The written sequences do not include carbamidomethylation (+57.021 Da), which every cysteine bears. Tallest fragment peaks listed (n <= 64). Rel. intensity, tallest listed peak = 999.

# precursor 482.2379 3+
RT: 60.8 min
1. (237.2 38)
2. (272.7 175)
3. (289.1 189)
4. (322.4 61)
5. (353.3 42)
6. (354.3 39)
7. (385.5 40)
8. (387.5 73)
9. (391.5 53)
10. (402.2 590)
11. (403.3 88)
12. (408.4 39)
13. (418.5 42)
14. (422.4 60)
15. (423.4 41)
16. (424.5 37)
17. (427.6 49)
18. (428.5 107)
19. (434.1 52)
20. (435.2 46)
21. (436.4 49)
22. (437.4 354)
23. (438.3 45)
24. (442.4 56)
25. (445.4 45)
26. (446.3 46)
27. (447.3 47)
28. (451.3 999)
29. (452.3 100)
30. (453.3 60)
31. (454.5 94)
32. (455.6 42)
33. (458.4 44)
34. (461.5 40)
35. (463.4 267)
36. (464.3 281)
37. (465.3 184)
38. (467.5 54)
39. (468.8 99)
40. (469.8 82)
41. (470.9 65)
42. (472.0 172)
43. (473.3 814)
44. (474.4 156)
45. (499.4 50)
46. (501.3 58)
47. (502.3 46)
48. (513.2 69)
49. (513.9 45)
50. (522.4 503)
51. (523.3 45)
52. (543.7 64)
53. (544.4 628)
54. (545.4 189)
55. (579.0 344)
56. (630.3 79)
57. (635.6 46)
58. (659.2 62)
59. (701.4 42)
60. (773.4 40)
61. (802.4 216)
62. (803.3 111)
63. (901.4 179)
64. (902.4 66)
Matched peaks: b9++ = 451.3 | y4+ = 473.3 | y5+ = 544.4 | y3+ = 402.2 | b11++ = 522.4 | b12++ = 579.0 | b8+ = 802.4 | y2+ = 289.1 | y5+ 13C = 545.4 | b9+ = 901.4 | y5++ = 272.7 | y4+ 13C = 474.4 | b8+ 13C = 803.3 | y3+ 13C = 403.3 | b6+ = 630.3 | b9+ 13C = 902.4 | b5+ = 501.3 | y8++ = 408.4
Proposed peptide: KAS[+27.9949]DAEGDVAALNR
P(correct): 0.45
Also possible: [+27.9949]-KASDAEGDVAALNR (prob. 0.35); K[+27.9949]ASDAEGDVAALNR (prob. 0.05)
The peaks do not settle the modification site.
Neutral mass: 1443.692 Da

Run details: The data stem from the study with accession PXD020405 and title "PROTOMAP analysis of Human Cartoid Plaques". The sample was prepared from Homo sapiens. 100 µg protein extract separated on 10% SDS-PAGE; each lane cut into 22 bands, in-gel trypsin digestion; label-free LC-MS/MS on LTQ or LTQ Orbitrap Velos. Conditions of this sample: material: carotid atherosclerotic plaque tissue; clinical group: carotid atherosclerosis; method: SDS-PAGE in-gel tryptic digest, label-free LC-MS/MS; fraction: gel band 14. Digestion was done with trypsin. Fragmentation type: CID. Fragment tolerance: 0.5 m/z.